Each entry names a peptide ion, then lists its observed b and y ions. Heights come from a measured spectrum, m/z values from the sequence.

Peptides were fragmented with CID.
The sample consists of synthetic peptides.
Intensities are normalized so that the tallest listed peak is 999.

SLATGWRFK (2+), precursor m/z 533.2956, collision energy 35
BEGIN PEAKS
147.11: 1 <y1>
201.12: 256 <b2>
272.16: 124 <b3>
294.18: 51 <y2>
318.68: 8 <y4++>
347.20: 54 <y5++>
373.21: 81 <b4>
386.71: 11 <b7++>
397.72: 268 <y6++>
430.23: 32 <b5>
433.24: 999 <y7++>
450.28: 78 <y3>
460.24: 45 <b8++>
489.78: 139 <y8++>
616.31: 12 <b6>
636.36: 171 <y4>
693.38: 500 <y5>
772.41: 92 <b7>
794.43: 403 <y6>
865.47: 465 <y7>
919.48: 100 <b8>
END PEAKS

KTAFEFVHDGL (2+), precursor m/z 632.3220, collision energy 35
BEGIN PEAKS
189.12: 8 <y2>
230.15: 75 <b2>
289.15: 38 <b5++>
301.19: 24 <b3>
304.15: 123 <y3>
344.18: 16 <y6++>
412.22: 14 <b7++>
441.21: 431 <y4>
448.26: 49 <b4>
480.75: 372 <b8++>
482.23: 33 <y8++>
538.26: 999 <b9++>
540.28: 210 <y5>
566.77: 973 <b10++>
568.27: 85 <y10++>
577.30: 249 <b5>
687.35: 235 <y6>
724.37: 107 <b6>
816.39: 163 <y7>
823.43: 445 <b7>
960.49: 517 <b8>
963.46: 181 <y8>
1034.49: 338 <y9>
1075.52: 12 <b9>
1132.54: 7 <b10>
1135.54: 603 <y10>
END PEAKS

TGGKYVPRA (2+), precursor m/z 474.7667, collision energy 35
BEGIN PEAKS
159.08: 14 <b2>
216.10: 12 <b3>
221.64: 1 <y4++>
246.16: 9 <y2>
254.13: 24 <b5++>
303.17: 1 <y5++>
343.21: 279 <y3>
344.19: 139 <b4>
352.19: 1 <b7++>
367.22: 90 <y6++>
395.73: 201 <y7++>
424.24: 158 <y8++>
430.24: 128 <b8++>
442.28: 389 <y4>
507.26: 122 <b5>
605.34: 999 <y5>
606.32: 412 <b6>
703.38: 5 <b7>
733.44: 29 <y6>
790.46: 31 <y7>
847.48: 6 <y8>
859.48: 1 <b8>
END PEAKS

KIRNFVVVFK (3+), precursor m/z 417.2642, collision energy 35
BEGIN PEAKS
147.11: 118 <y1>
197.13: 38 <y3++>
242.19: 15 <b2>
246.66: 90 <y4++>
256.67: 16 <b4++>
294.18: 222 <y2>
296.20: 24 <y5++>
330.20: 43 <b5++>
369.73: 14 <y6++>
379.74: 306 <b6++>
393.25: 275 <y3>
398.29: 20 <b3>
429.27: 113 <b7++>
478.81: 227 <b8++>
492.32: 999 <y4>
504.80: 295 <y8++>
512.33: 60 <b4>
552.34: 157 <b9++>
561.35: 855 <y9++>
591.39: 104 <y5>
659.40: 15 <b5>
738.45: 14 <y6>
758.47: 20 <b6>
852.50: 5 <y7>
857.54: 17 <b7>
956.60: 9 <b8>
END PEAKS

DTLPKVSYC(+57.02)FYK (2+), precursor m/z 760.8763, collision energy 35
BEGIN PEAKS
217.08: 3 <b2>
310.18: 28 <y2>
327.69: 1 <b6++>
330.17: 5 <b3>
371.21: 1 <b7++>
427.22: 3 <b4>
434.19: 1 <y6++>
457.24: 21 <y3>
532.76: 1 <b9++>
547.77: 49 <y8++>
555.31: 6 <b5>
596.30: 999 <y9++>
606.29: 5 <b10++>
617.28: 35 <y4>
652.84: 138 <y10++>
654.38: 54 <b6>
703.36: 440 <y11++>
741.41: 11 <b7>
780.34: 45 <y5>
867.37: 243 <y6>
904.48: 5 <b8>
966.44: 275 <y7>
1064.51: 20 <b9>
1094.53: 60 <y8>
1191.59: 403 <y9>
1211.58: 34 <b10>
1304.67: 9 <y10>
1374.64: 23 <b11>
END PEAKS

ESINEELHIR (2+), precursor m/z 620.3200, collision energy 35
BEGIN PEAKS
175.12: 39 <y1>
217.08: 31 <b2>
288.20: 378 <y2>
330.17: 19 <b3>
334.20: 5 <y5++>
398.72: 43 <y6++>
425.26: 999 <y3>
444.21: 34 <b4>
455.74: 395 <y7++>
476.72: 3 <b8++>
512.28: 664 <y8++>
538.35: 763 <y4>
555.80: 600 <y9++>
573.25: 64 <b5>
667.39: 997 <y5>
702.29: 51 <b6>
796.43: 641 <y6>
815.38: 60 <b7>
910.47: 967 <y7>
952.44: 246 <b8>
1023.56: 108 <y8>
1065.52: 239 <b9>
1110.59: 10 <y9>
END PEAKS

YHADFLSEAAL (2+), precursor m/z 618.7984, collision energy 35
BEGIN PEAKS
203.14: 41 <y2>
274.18: 19 <y3>
301.13: 7 <b2>
372.17: 5 <b3>
374.18: 2 <b6++>
403.22: 16 <y4>
417.69: 4 <b7++>
482.21: 50 <b8++>
487.19: 28 <b4>
490.25: 63 <y5>
517.73: 594 <b9++>
537.27: 1 <y10++>
553.25: 999 <b10++>
603.33: 15 <y6>
634.26: 22 <b5>
747.35: 133 <b6>
750.40: 7 <y7>
834.38: 42 <b7>
865.43: 1 <y8>
936.47: 3 <y9>
963.42: 77 <b8>
1034.46: 192 <b9>
1073.53: 1 <y10>
1105.49: 113 <b10>
END PEAKS

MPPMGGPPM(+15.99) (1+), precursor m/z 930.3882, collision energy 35
BEGIN PEAKS
263.11: 20 <y2>
326.15: 40 <b3>
360.16: 732 <y3>
417.18: 163 <y4>
457.19: 55 <b4>
474.20: 150 <y5>
514.22: 123 <b5>
571.24: 225 <b6>
605.24: 21 <y6>
668.29: 296 <b7>
702.29: 999 <y7>
765.34: 223 <b8>
799.35: 499 <y8>
END PEAKS

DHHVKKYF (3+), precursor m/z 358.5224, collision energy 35
BEGIN PEAKS
127.05: 1 <b2++>
166.09: 186 <y1>
195.58: 17 <b3++>
229.13: 16 <y3++>
245.11: 77 <b4++>
253.09: 35 <b2>
293.17: 54 <y4++>
309.16: 105 <b5++>
329.15: 125 <y2>
342.71: 501 <y5++>
373.21: 98 <b6++>
390.15: 87 <b3>
411.24: 281 <y6++>
454.74: 999 <b7++>
457.24: 69 <y3>
479.77: 203 <y7++>
489.22: 35 <b4>
585.34: 60 <y4>
617.32: 9 <b5>
684.41: 11 <y5>
745.41: 8 <b6>
END PEAKS

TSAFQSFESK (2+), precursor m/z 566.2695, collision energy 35
BEGIN PEAKS
189.09: 136 <b2>
234.14: 163 <y2>
260.12: 113 <b3>
299.15: 1 <y5++>
363.18: 122 <y6++>
363.19: 122 <y3>
407.19: 161 <b4>
436.71: 60 <y7++>
472.23: 224 <y8++>
510.26: 189 <y4>
515.75: 79 <y9++>
535.25: 725 <b5>
597.29: 712 <y5>
622.28: 45 <b6>
725.35: 750 <y6>
769.35: 51 <b7>
872.41: 722 <y7>
898.39: 130 <b8>
943.45: 999 <y8>
985.43: 42 <b9>
1030.48: 44 <y9>
END PEAKS

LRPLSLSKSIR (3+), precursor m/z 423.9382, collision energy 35
BEGIN PEAKS
135.60: 1 <b2++>
144.61: 1 <y2++>
175.12: 125 <y1>
184.13: 6 <b3++>
240.67: 5 <b4++>
252.17: 57 <y4++>
270.19: 189 <b2>
284.18: 81 <b5++>
288.20: 95 <y2>
340.73: 59 <b6++>
367.25: 21 <b3>
375.24: 999 <y3>
395.74: 54 <y7++>
452.28: 52 <y8++>
480.33: 123 <b4>
491.81: 74 <b9++>
503.33: 415 <y4>
548.35: 28 <b10++>
567.36: 449 <b5>
578.86: 215 <y10++>
590.36: 635 <y5>
680.45: 349 <b6>
703.45: 41 <y6>
767.48: 197 <b7>
790.48: 42 <y7>
895.57: 6 <b8>
903.56: 3 <y8>
982.60: 1 <b9>
1000.61: 1 <y9>
END PEAKS